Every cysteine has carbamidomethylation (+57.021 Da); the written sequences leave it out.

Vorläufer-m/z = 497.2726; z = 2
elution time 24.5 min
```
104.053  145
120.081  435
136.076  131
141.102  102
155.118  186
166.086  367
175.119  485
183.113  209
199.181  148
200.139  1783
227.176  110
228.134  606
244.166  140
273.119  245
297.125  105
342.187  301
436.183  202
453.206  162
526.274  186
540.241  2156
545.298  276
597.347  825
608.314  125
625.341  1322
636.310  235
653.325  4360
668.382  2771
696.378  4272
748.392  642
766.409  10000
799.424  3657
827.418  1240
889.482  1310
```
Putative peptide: NILLSYDR 99%
Modified residues: none
Elemental formula: C44H72N12O14
Calculated monoisotopic mass: 992.5291 Da
Error: +1.6 ppm
Explained intensity: 54%
Backbone bonds with an ion: 5 of 7
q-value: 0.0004
Source protein: Small ribosomal subunit protein uS9c (PPAR00522_LOCUS15566, A0A6U0XC29)
Precursor neutral mass: 992.531 Da
Annotation:
```
104.053  145 unknown
120.081  435 unknown
136.076  131 immonium Y
141.102  102 unknown
155.118  186 unknown
166.086  367 unknown
175.119  485 y1
183.113  209 unknown
199.181  148 internal IL-CO
200.139  1783 a2
227.176  110 internal IL
228.134  606 b2
244.166  140 unknown
273.119  245 y2-NH3
297.125  105 unknown
342.187  301 unknown
436.183  202 y3-NH3
453.206  162 y3
526.274  186 unknown
540.241  2156 y4
545.298  276 unknown
597.347  825 unknown
608.314  125 unknown
625.341  1322 unknown
636.310  235 unknown
653.325  4360 y5
668.382  2771 unknown
696.378  4272 unknown
748.392  642 y6-H2O
766.409  10000 y6
799.424  3657 unknown
827.418  1240 unknown
889.482  1310 unknown
```
Probably mixed in: ANRPSVAMF [z=2] - 166.086 [y1], 297.125 [y2], 342.187 [b3], 526.274 [b5], 625.341 [b6], 696.378 [b7], 827.418 [b8]

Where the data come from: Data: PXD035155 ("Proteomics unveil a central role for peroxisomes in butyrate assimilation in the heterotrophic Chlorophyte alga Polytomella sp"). The sample under study is from Polytomella sp. SAG 198.80. Conditions of this sample: strain: SAG 198.80; material: cells; medium: HBP medium with butyrate (1 gC/L); time: exponential growth phase. The peptides come from proteins digested with trypsin. The instrument used was Q Exactive HF.